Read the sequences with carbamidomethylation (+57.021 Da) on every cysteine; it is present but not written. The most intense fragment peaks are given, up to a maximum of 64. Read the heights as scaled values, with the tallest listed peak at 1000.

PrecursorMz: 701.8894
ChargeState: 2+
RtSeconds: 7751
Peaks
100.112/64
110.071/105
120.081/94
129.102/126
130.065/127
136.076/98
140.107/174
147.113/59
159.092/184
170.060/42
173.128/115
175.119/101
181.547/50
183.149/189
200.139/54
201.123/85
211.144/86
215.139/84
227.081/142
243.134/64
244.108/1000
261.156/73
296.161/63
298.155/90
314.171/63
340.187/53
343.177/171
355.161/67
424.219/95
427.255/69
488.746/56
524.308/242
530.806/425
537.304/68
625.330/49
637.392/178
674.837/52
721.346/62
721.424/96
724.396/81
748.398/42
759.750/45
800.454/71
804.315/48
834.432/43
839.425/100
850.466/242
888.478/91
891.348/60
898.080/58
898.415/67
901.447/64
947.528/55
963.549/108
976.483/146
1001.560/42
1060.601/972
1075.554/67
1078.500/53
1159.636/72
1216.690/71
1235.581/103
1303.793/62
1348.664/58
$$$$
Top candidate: WGVPIEK[Propionyl]IYNK, fairly confident
Theoretical neutral mass: 1401.7656 Da; Bond coverage: 10 of 10; From protein: DNA topoisomerase 1 (TOP1, P11387); Residues: 736-746; Order not fixed by the main ion series: none
Assigned peaks: 129.102 [y1-H2O+], 136.076 [immonium Y], 147.113 [y1+], 159.092 [immonium W], 183.149 [int PI-CO], 211.144 [int PI], 215.139 [int IE-CO], 243.134 [int IE], 244.108 [b2+], 261.156 [y2+], 296.161 [int EK[Propionyl]-H2O], 314.171 [int EK[Propionyl]], 340.187 [int PIE], 343.177 [b3+], 424.219 [y3+], 427.255 [int IEK[Propionyl]], 524.308 [int PIEK[Propionyl]], 530.806 [y8++], 537.304 [y4+], 637.392 [int PIEK[Propionyl]I], 721.424 [y5+], 800.454 [int PIEK[Propionyl]IY], 850.466 [y6+], 963.549 [y7+], 1060.601 [y8+], 1216.690 [y10+]

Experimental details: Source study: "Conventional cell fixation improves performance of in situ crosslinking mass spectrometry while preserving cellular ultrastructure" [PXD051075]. Organisms in this study: Escherichia coli and Homo sapiens. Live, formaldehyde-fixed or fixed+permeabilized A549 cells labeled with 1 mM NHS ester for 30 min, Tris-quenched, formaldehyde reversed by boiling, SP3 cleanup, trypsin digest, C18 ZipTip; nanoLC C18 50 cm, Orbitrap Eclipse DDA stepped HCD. Conditions of this sample: strain: A549; material: cells; treatment: 4% formaldehyde fixation; dose: 1 mM labeling reagent; time: 30 min labeling; medium: Ham's F-12K with 10% FBS. Protease for the digest: trypsin. Fragment spectra were generated by HCD and measured on Orbitrap Eclipse.